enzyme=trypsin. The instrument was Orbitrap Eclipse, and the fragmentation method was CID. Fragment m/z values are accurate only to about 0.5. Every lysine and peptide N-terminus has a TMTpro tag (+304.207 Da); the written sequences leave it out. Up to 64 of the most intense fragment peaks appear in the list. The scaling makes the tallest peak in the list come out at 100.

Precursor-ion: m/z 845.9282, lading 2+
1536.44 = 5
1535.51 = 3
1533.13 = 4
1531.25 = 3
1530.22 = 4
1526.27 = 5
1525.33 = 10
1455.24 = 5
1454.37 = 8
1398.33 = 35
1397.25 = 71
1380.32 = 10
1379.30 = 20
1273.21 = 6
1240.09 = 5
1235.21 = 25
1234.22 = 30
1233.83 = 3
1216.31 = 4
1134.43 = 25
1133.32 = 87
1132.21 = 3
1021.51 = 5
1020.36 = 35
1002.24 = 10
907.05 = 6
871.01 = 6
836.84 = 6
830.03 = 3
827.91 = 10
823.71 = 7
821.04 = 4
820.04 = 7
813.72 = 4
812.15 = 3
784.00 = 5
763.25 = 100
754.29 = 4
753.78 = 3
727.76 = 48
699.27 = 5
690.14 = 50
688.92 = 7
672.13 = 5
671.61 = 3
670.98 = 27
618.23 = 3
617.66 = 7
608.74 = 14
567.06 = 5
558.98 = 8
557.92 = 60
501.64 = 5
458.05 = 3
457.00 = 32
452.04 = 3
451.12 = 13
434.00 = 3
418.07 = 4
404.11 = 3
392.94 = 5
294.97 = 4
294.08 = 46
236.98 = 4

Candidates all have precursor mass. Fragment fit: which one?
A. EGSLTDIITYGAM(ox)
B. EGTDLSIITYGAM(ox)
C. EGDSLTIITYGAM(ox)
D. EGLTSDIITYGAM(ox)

Pick B, EGTDLSIITYGAM(ox). b and y ions with a match: 13 for A, 15 for B, 13 for C and 13 for D.

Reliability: near certain
Peaks accounted for: {"236.98": "y2", "294.08": "y3", "434.00": "b1", "457.00": "y4", "458.05": "y4 M+1", "557.92": "y5", "558.98": "y5 M+1", "670.98": "y6", "688.92": "b4-H2O", "784.00": "y7", "820.04": "b5", "821.04": "b5 M+1", "836.84": "prec-H2O^2+", "871.01": "y8", "907.05": "b6", "1002.24": "b7-H2O", "1020.36": "b7", "1021.51": "b7 M+1", "1133.32": "b8", "1134.43": "b8 M+1", "1216.31": "b9-H2O", "1234.22": "b9", "1235.21": "b9 M+1", "1379.30": "b10-H2O", "1380.32": "b10-H2O M+1", "1454.37": "b11", "1455.24": "b11 M+1", "1525.33": "b12", "1526.27": "b12 M+1"}